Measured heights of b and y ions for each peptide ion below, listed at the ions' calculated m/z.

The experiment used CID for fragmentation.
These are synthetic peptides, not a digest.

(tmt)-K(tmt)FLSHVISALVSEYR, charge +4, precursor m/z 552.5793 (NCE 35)
[175.119,4] "y1+"
[327.166,4] "y5++"
[338.182,43] "y2+"
[357.895,25] "b5+++"
[383.708,2] "y6++"
[390.918,75] "b6+++"
[419.227,29] "y7++"
[428.613,96] "b7+++"
[457.624,49] "b8+++"
[462.743,6] "y8++"
[467.225,20] "y3+"
[467.810,8] "b4++"
[481.303,100] "b9+++"
[519.285,96] "y9++"
[536.339,59] "b5++"
[540.963,4] "y14+++"
[581.031,22] "b12+++"
[585.874,88] "b6++"
[587.428,14] "b1+"
[624.045,4] "b13+++"
[642.416,20] "b7++"
[653.325,73] "y5+"
[678.399,4] "b14+++"
[685.932,6] "b8++"
[721.450,53] "b9++"
[766.409,29] "y6+"
[777.992,47] "b10++"
[827.526,2] "b11++"
[837.446,12] "y7+"
[924.479,49] "y8+"
[1037.563,10] "y9+"

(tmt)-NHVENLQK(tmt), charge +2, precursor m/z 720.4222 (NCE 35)
[344.213,37] "b1+"
[376.276,69] "y1+"
[412.217,2] "b5++"
[430.756,2] "y5++"
[480.290,4] "y6++"
[481.272,70] "b2+"
[504.334,36] "y2+"
[532.788,4] "b7++"
[548.819,32] "y7++"
[580.340,53] "b3+"
[617.418,32] "y3+"
[709.383,40] "b4+"
[731.461,54] "y4+"
[823.426,27] "b5+"
[860.504,100] "y5+"
[936.510,34] "b6+"
[959.572,63] "y6+"
[1064.569,53] "b7+"
[1096.631,74] "y7+"

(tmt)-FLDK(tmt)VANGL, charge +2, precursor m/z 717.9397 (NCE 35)
[377.239,16] "b1+"
[473.272,1] "y5+"
[481.807,31] "b4++"
[490.323,12] "b2+"
[531.342,48] "b5++"
[566.860,51] "b6++"
[605.350,100] "b3+"
[623.882,59] "b7++"
[652.392,34] "b8++"
[830.530,78] "y6+"
[945.557,15] "y7+"
[962.608,4] "b4+"
[1058.641,18] "y8+"
[1061.676,4] "b5+"
[1132.713,4] "b6+"

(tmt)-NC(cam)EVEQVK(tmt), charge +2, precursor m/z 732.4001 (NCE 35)
[344.213,22] "b1+"
[376.276,83] "y1+"
[475.344,34] "y2+"
[504.244,17] "b2+"
[603.403,57] "y3+"
[633.286,100] "b3+"
[831.514,56] "y5+"
[861.397,76] "b5+"
[960.556,23] "y6+"
[989.456,72] "b6+"
[1088.524,69] "b7+"
[1120.587,29] "y7+"

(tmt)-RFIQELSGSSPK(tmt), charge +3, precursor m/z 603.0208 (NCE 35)
[237.168,13] "y2++"
[267.173,1] "b2++"
[280.684,2] "y3++"
[324.200,2] "y4++"
[376.276,19] "y1+"
[386.271,2] "b1+"
[387.745,8] "b4++"
[452.769,36] "y7++"
[473.328,100] "y2+"
[508.808,50] "b6++"
[560.361,20] "y3+"
[581.319,36] "y9++"
[624.351,18] "b9++"
[637.861,2] "y10++"
[646.424,5] "b3+"
[647.393,14] "y4+"
[667.867,67] "b10++"
[704.414,27] "y5+"
[716.393,2] "b11++"
[774.482,4] "b4+"
[791.446,31] "y6+"
[903.525,6] "b5+"
[904.530,12] "y7+"
[1016.609,6] "b6+"
[1033.573,1] "y8+"
[1103.641,2] "b7+"
[1160.662,2] "b8+"
[1161.631,2] "y9+"
[1247.695,2] "b9+"
[1334.727,2] "b10+"

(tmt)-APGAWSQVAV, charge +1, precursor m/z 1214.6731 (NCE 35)
[455.282,3] "b3+"
[526.319,13] "b4+"
[712.398,23] "b5+"
[799.430,17] "b6+"
[914.473,79] "y9+"
[927.489,68] "b7+"
[1026.557,100] "b8+"
[1097.594,74] "b9+"

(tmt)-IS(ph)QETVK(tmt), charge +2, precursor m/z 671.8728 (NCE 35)
[343.254,46] "b1+"
[376.276,95] "y1+"
[475.344,36] "y2+"
[500.749,1] "y6++"
[510.253,22] "b2+"
[576.392,83] "y3+"
[638.311,14] "b3+"
[705.434,50] "y4+"
[767.354,43] "b4+"
[833.493,100] "y5+"
[868.401,4] "b5+"
[967.470,9] "b6+"
[1000.491,18] "y6+"

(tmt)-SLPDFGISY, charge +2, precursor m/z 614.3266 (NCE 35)
[182.081,4] "y1+"
[269.113,54] "y2+"
[382.197,1] "y3+"
[430.286,5] "b2+"
[439.219,4] "y4+"
[586.287,10] "y5+"
[642.366,6] "b4+"
[789.434,8] "b5+"
[798.367,4] "y7+"
[846.456,20] "b6+"
[959.540,100] "b7+"
[1046.572,4] "b8+"

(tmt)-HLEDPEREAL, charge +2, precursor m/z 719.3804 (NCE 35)
[357.693,2] "y6++"
[367.229,41] "b1+"
[475.743,2] "b6++"
[479.727,2] "y8++"
[480.313,24] "b2+"
[488.283,77] "y4+"
[553.793,16] "b7++"
[609.356,69] "b3+"
[617.325,8] "y5+"
[618.315,20] "b8++"
[653.833,31] "b9++"
[714.378,76] "y6+"
[724.383,100] "b4+"
[821.435,2] "b5+"
[829.405,19] "y7+"
[950.478,13] "b6+"
[958.448,11] "y8+"
[1071.532,19] "y9+"

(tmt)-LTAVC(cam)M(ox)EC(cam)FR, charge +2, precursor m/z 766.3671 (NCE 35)
[322.187,7] "y2+"
[343.254,79] "b1+"
[444.302,43] "b2+"
[482.218,69] "y3+"
[515.339,67] "b3+"
[595.244,1] "y9++"
[611.261,16] "y4+"
[614.407,100] "b4+"
[774.438,36] "b5+"
[918.327,44] "y6+"
[921.474,11] "b6+"
[1017.395,30] "y7+"
[1050.516,44] "b7+"
[1088.432,38] "y8+"
[1189.480,94] "y9+"
[1210.547,17] "b8+"
[1357.615,18] "b9+"

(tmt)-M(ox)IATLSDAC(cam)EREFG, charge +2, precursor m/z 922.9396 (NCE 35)
[868.362,100] "y7+"
[885.424,11] "b13++"
[977.518,33] "b7+"
[1070.421,22] "y9+"
[1284.552,11] "y11+"
[1355.590,11] "y12+"
[1468.674,11] "y13+"

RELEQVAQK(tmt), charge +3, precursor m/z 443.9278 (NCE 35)
[200.121,5] "b3++"
[252.671,17] "y2++"
[288.189,30] "y3++"
[328.672,8] "b5++"
[337.724,11] "y4++"
[376.276,56] "y1+"
[378.206,53] "b6++"
[399.235,6] "b3+"
[401.753,8] "y5++"
[413.725,95] "b7++"
[477.754,28] "b8++"
[504.334,100] "y2+"
[522.816,4] "y7++"
[528.278,7] "b4+"
[575.371,29] "y3+"
[587.337,6] "y8++"
[656.336,29] "b5+"
[674.440,2] "y4+"
[755.405,33] "b6+"
[826.442,8] "b7+"

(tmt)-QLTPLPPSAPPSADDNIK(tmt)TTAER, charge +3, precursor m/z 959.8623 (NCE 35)
[358.229,14] "b1+"
[467.780,2] "y6++"
[471.313,15] "b2+"
[524.322,2] "y7++"
[572.361,34] "b3+"
[577.294,3] "y5+"
[581.343,33] "y8++"
[638.857,20] "y9++"
[669.413,2] "b4+"
[696.370,2] "y10++"
[731.889,3] "y11++"
[775.405,3] "y12++"
[782.497,55] "b5+"
[823.931,4] "y13++"
[872.457,51] "y14++"
[879.550,2] "b6+"
[907.976,12] "y15++"
[934.552,7] "y6+"
[951.492,3] "y16++"
[1000.018,4] "y17++"
[1047.636,10] "y7+"
[1048.545,100] "y18++"
[1063.635,4] "b8+"
[1105.087,3] "y19++"
[1134.672,20] "b9+"
[1151.146,2] "b18++"
[1153.613,55] "y20++"
[1161.679,9] "y8+"
[1201.670,2] "b19++"
[1204.137,20] "y21++"
[1231.725,1] "b10+"
[1252.194,5] "b20++"
[1260.679,14] "y22++"
[1276.706,6] "y9+"
[1328.778,2] "b11+"
[1352.234,11] "b22++"
[1391.733,4] "y10+"
[1462.770,2] "y11+"
[1549.802,2] "y12+"
[1601.874,5] "b14+"
[1646.855,7] "y13+"
[1716.901,8] "b15+"
[1743.907,18] "y14+"
[1814.945,1] "y15+"
[1901.977,1] "y16+"
[1999.029,2] "y17+"